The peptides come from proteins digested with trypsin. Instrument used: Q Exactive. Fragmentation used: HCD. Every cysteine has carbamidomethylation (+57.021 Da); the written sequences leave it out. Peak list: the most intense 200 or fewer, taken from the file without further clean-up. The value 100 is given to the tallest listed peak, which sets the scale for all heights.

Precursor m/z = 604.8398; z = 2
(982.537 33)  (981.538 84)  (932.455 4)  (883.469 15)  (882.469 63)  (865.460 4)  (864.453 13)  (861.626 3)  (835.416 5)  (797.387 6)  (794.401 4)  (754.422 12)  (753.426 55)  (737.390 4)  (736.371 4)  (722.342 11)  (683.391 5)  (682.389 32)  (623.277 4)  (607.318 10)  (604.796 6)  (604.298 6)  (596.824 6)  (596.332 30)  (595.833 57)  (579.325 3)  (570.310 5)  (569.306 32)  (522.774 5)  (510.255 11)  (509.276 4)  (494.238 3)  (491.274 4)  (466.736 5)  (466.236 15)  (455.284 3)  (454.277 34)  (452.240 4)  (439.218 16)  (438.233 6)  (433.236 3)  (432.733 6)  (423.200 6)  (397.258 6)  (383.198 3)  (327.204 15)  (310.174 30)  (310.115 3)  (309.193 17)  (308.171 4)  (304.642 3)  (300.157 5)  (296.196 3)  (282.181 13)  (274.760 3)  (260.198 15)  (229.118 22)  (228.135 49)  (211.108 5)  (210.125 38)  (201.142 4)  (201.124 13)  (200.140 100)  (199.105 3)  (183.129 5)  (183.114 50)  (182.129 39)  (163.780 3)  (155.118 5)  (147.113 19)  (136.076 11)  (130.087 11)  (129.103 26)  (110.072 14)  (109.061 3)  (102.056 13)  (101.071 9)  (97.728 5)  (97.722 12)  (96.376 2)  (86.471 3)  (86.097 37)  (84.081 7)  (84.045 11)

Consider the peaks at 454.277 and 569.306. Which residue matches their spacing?
The two peaks differ by 115.029; this matches aspartate (D), residue mass 115.027.

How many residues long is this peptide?
Length: 11 residues.

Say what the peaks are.
147.113,y1 +K
260.198,y2 +I
397.258,y3 +H
454.277,y4 +G
569.306,y5 +D
682.389,y6 +I
753.426,y7 +A
882.469,y8 +E
981.538,y9 +V
491.274,y9++
228.135,b2 +QV
327.204,b3 +V
129.103,y1-H2O
130.087,y1-NH3
864.453,y8-H2O
432.733,y8-H2O++
210.125,b2-H2O
211.108,b2-NH3
309.193,b3-H2O
310.174,b3-NH3
438.233,b4-H2O
439.218,b4-NH3
509.276,b5-H2O
510.255,b5-NH3
737.390,b7-H2O
794.401,b8-H2O
932.455,b9-NH3
466.236,b9-H2O++
522.774,b10-H2O++
101.071,a1
200.140,a2
595.833,p-H2O++
201.124,internal VE-CO
229.118,internal VE
300.157,internal VEA
308.171,internal GHI
310.115,internal DGH
423.200,internal IDGH
84.045,Imm-E-H2O
84.081,Imm-K-NH3
86.097,Imm-L/I
102.056,Imm-E
110.072,Imm-H
201.142,a2 isotope
433.236,y8-H2O++ isotope
455.284,y4 isotope
466.736,b9-H2O++ isotope
570.310,y5 isotope
596.332,p-H2O++ isotope
683.391,y6 isotope
754.422,y7 isotope
865.460,y8-H2O isotope
883.469,y8 isotope
982.537,y9 isotope

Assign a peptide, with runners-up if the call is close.
1) QVVEAIDGHIK	0.99